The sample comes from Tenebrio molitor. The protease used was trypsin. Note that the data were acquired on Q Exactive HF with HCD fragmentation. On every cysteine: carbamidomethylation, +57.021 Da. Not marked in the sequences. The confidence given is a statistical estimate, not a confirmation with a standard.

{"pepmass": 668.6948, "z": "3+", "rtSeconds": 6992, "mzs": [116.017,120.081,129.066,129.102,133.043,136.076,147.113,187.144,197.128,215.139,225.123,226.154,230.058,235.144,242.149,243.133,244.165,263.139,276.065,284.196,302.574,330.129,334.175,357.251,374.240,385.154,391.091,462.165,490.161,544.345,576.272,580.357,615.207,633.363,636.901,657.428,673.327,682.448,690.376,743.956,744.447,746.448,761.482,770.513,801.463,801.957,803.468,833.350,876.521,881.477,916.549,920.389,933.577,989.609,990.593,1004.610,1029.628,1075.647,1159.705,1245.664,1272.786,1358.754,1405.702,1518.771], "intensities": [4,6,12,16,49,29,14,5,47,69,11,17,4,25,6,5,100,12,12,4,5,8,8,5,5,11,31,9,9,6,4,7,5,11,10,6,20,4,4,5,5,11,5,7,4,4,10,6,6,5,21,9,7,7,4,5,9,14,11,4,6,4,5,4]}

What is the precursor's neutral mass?
2003.063 Da, calculated as (m/z − 1.00728) × 3.

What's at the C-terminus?
That is lysine (K).

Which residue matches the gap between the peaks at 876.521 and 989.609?
The gap is 113.088, which matches leucine or isoleucine (L/I), residue mass 113.084.

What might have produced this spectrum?
1) EICDDVLGLLDKYLIPK | 99%

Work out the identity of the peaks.
129.102 is y1-18; 133.043 is imm. C(cam); 136.076 is imm. Y; 147.113 is y1; 215.139 is a2; 225.123 is b2-18; 226.154 is y2-18; 243.133 is b2; 244.165 is y2; 284.196 is int. LGL; 330.129 is int. DDV; 357.251 is y3; 385.154 is b3-18; 391.091 is int. CDD; 490.161 is int. CDDV; 580.357 is y10^2+; 615.207 is b5-18; 636.901 is y11^2+; 743.956 is y13^2+; 761.482 is y6; 801.463 is y14^2+; 876.521 is y7; 881.477 is y15^2+; 989.609 is y8; 1159.705 is y10; 1272.786 is y11
Apparently also in the isolation window: YVAAYLLAVLGGK (2+, m/z 669.39): 263.139 is b2; 334.175 is b3; 374.240 is y4; 544.345 is y6; 657.428 is y7; 770.513 is y8; 933.577 is y9; 1004.610 is y10; 1075.647 is y11